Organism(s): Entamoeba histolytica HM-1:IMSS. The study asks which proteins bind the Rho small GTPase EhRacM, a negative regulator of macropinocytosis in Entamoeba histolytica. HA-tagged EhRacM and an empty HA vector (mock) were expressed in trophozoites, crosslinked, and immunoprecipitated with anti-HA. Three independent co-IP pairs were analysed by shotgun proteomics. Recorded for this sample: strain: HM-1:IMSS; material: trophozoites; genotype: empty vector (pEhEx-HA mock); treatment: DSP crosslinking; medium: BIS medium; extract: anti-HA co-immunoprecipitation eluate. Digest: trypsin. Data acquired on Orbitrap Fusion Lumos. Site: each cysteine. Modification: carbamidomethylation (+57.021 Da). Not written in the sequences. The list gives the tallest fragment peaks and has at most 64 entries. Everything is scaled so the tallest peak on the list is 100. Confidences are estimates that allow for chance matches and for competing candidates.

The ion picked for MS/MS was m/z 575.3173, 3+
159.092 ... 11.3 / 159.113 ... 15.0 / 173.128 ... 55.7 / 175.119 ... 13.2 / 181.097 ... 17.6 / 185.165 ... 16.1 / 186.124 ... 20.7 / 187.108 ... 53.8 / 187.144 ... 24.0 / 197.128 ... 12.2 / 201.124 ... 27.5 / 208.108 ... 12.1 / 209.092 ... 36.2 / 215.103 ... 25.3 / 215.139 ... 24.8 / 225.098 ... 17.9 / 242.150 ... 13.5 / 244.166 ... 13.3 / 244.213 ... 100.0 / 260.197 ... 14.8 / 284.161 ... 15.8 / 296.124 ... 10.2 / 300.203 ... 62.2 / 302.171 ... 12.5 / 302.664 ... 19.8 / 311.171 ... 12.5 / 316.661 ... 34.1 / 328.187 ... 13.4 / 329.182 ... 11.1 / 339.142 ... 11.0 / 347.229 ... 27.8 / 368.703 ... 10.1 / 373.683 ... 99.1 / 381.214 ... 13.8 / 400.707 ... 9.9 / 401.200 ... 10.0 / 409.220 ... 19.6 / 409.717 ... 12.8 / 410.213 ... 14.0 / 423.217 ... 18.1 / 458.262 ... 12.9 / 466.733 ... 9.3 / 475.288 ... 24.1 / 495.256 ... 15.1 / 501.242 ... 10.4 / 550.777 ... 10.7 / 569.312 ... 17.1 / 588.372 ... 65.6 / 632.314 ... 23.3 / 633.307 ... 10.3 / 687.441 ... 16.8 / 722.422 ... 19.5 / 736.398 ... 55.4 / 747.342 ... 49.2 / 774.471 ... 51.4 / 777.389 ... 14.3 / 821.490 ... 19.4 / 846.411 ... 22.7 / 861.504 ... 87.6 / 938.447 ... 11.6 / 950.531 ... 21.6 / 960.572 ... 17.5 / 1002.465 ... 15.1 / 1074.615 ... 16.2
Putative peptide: QPSLSHNVSSVLQSIK
Certainty: confident, 99%
Modifications: none
Theoretical neutral mass: 1722.9264 Da
Precursor error: +2.1 ppm
Stretches of unproven order: Q1-H6, I15-K16
Ions assigned: 159.113 int(VS-CO), 173.128 int(SL-CO), 187.108 int(VS), 201.124 int(SL), 208.108 b2-H2O, 209.092 b2-NH3, 225.098 int(SH), 242.150 int(LQ), 260.197 y2, 296.124 b3-NH3, 311.171 int(LQS-H2O), 316.661 b6-H2O++, 329.182 int(LQS), 339.142 int(SHN), 347.229 y3, 373.683 b7-H2O++, 423.217 b8-H2O++, 458.262 y4-NH3, 466.733 b9-H2O++, 475.288 y4, 495.256 b5-H2O, 569.312 precursor-H2O+++, 588.372 y5, 632.314 b6-H2O, 687.441 y6, 747.342 b7-NH3, 774.471 y7, 846.411 b8-NH3, 861.504 y8, 960.572 y9, 1074.615 y10